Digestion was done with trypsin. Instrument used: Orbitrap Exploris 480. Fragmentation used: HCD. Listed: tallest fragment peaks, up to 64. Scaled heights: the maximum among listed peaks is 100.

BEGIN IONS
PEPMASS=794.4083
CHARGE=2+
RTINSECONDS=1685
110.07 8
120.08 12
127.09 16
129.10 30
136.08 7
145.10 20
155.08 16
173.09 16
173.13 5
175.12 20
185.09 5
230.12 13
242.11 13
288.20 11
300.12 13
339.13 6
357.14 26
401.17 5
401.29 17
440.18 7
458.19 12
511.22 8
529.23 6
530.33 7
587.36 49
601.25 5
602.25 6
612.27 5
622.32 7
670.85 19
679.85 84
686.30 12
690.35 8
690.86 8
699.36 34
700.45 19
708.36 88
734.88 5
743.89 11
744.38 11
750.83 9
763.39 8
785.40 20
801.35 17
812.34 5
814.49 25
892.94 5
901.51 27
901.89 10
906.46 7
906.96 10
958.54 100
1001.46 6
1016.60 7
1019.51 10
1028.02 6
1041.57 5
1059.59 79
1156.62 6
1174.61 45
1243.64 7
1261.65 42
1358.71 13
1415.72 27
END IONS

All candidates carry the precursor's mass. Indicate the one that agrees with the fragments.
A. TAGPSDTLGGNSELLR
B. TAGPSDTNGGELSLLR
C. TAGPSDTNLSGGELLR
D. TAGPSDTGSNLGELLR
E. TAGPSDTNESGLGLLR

TAGPSDTGSNLGELLR, labeled D. Per candidate, the matched b and y ions number 16 for A, 16 for B, 18 for C, 21 for D and 15 for E.

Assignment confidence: 99%
Matched peaks: y1 +R = 175.12 | y2 +L = 288.20 | y3 +L = 401.29 | y4 +E = 530.33 | y5 +G = 587.36 | y6 +L = 700.45 | y7 +N = 814.49 | y8 +S = 901.51 | y9 +G = 958.54 | y10 +T = 1059.59 | y11 +D = 1174.61 | y12 +S = 1261.65 | y13 +P = 1358.71 | y13^2+ = 679.85 | y14 +G = 1415.72 | y14^2+ = 708.36 | y15^2+ +A = 743.89 | b2 +TA = 173.09 | b3 +G = 230.12 | b6 +PSD = 529.23 | b11 = 1001.46 | y10-H2O = 1041.57 | y11-H2O = 1156.62 | y12-H2O = 1243.64 | y12-H2O^2+ = 622.32 | y13-H2O^2+ = 670.85 | y14-H2O^2+ = 699.36 | y15-H2O^2+ = 734.88 | b2-H2O = 155.08 | b6-H2O = 511.22 | b7-H2O = 612.27 | a2 = 145.10 | precursor-H2O^2+ = 785.40 | internal PS = 185.09 | internal GPS = 242.11 | internal PSD = 300.12 | internal GPSD = 357.14 | internal PSDT = 401.17 | internal PSDTG = 458.19